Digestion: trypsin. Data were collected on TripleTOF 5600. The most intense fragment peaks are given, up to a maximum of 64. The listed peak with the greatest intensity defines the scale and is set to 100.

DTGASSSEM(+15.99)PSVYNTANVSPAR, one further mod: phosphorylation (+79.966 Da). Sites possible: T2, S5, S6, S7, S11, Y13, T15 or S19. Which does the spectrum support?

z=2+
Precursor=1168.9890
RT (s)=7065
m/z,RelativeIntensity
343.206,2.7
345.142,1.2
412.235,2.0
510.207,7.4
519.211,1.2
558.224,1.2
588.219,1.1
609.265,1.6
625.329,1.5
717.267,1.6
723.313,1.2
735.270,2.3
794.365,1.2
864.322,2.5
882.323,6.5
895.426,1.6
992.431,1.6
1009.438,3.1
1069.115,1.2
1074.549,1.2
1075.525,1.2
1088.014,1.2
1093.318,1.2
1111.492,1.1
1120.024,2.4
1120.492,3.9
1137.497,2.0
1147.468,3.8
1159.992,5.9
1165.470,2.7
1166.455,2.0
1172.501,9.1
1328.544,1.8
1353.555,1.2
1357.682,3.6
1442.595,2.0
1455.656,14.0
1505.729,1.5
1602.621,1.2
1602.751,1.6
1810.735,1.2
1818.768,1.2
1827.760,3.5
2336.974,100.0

So it is S19: DTGASSSEM(+15.99)PSVYNTANVS(+79.97)PAR. The assignment to S19 agrees with y4 at 510.207, y5 at 609.265 and b18 at 1827.760, while the assignment to T15 does not. y4 at 510.207, y9 at 1009.438 and b18 at 1827.760: consistent with S19, not with Y13. The signal assigned to y4 at 510.207, y10 at 1172.501 and b18 at 1827.760 is compatible with S19 and not with S11.

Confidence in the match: 0.99
Identified fragments:
| m/z | ion |
|---|---|
| 343.206 | y3 |
| 345.142 | b4 |
| 412.235 | y4-H3PO4 |
| 510.207 | y4 |
| 519.211 | b6 |
| 588.219 | b7-H2O |
| 609.265 | y5 |
| 625.329 | y6-H3PO4 |
| 717.267 | b8-H2O |
| 723.313 | y6 |
| 735.270 | b8 |
| 794.365 | y7 |
| 882.323 | b9 |
| 992.431 | y9-NH3 |
| 1009.438 | y9 |
| 1074.549 | y10-H3PO4 |
| 1111.492 | y21²⁺ |
| 1147.468 | b12-H2O |
| 1159.992 | precursor-H2O²⁺ |
| 1165.470 | b12 |
| 1172.501 | y10 |
| 1328.544 | b13 |
| 1357.682 | y13-H3PO4 |
| 1442.595 | b14 |
| 1455.656 | y13 |
| 1810.735 | b18-NH3 |
| 1818.768 | y16 |
| 1827.760 | b18 |
| 2336.974 | precursor |